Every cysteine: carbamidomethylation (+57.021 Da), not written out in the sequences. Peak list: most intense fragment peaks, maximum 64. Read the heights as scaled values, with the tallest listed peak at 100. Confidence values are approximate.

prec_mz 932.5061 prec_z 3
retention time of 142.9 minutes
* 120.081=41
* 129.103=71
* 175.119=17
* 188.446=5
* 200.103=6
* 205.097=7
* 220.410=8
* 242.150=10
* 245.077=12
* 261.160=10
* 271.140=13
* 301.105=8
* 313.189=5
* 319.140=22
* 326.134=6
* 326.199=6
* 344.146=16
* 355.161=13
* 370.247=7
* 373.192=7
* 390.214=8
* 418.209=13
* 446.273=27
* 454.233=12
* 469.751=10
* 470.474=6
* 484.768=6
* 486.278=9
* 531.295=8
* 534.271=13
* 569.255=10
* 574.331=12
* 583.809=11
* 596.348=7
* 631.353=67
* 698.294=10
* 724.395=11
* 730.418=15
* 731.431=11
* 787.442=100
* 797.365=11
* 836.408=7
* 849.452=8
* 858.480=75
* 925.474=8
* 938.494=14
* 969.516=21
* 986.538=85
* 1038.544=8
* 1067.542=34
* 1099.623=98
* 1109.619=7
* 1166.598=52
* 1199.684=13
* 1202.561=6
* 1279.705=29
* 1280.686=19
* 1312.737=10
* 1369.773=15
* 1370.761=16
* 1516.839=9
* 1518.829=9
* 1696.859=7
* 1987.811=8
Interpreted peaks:
y1 +R 175.119
y4 +SLA 446.273
y5 +Q 574.331
y6 +G 631.353
y7 +V 730.418
y8 +G 787.442
y9 +A 858.480
y10 +Q 986.538
y11 +I 1099.623
y13 +NV 1312.737
y14 +G 1369.773
y15 +F 1516.839
b3 +AGI 242.150
b4 +K 370.247
b6 +PE 596.348
b7 +Q 724.395
b9 +VD 938.494
b9++ 469.751
b10 +E 1067.542
b10++ 534.271
b11 +V 1166.598
b11++ 583.809
b12 +I 1279.705
b18++ 969.516
y10-H2O++ 484.768
int(QA) 200.103
int(FG) 205.097
int(DE) 245.077
int(IF) 261.160
int(GNV) 271.140
int(IQA) 313.189
int(FGN) 319.140
int(VDE-H2O) 326.134
int(VDE) 344.146
int(PEQ) 355.161
int(FGNV) 418.209
int(PEQV) 454.233
int(PEQVD) 569.255
imm. F 120.081
Sequence: AGIKPEQVDEVIFGNVIQAGVGQSLAR (high, 99%)
Modified residues: none; Formula: C123H203N35O39; Precursor mass error: -0.5 ppm; Share of listed intensity explained: 77%; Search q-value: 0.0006; Neutral mass: 2794.496 Da

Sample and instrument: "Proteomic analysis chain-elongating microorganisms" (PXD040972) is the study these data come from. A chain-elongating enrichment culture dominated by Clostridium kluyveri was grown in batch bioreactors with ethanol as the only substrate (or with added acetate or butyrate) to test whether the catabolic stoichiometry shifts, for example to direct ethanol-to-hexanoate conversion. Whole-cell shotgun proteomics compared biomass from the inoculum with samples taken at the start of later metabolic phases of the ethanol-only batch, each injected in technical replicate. Experimental condition: organism: Clostridium kluyveri-dominated enrichment culture; material: cell pellet; medium: mineral medium. Protein cleavage by trypsin. Tandem mass spectra were obtained on Q Exactive by means of HCD fragmentation.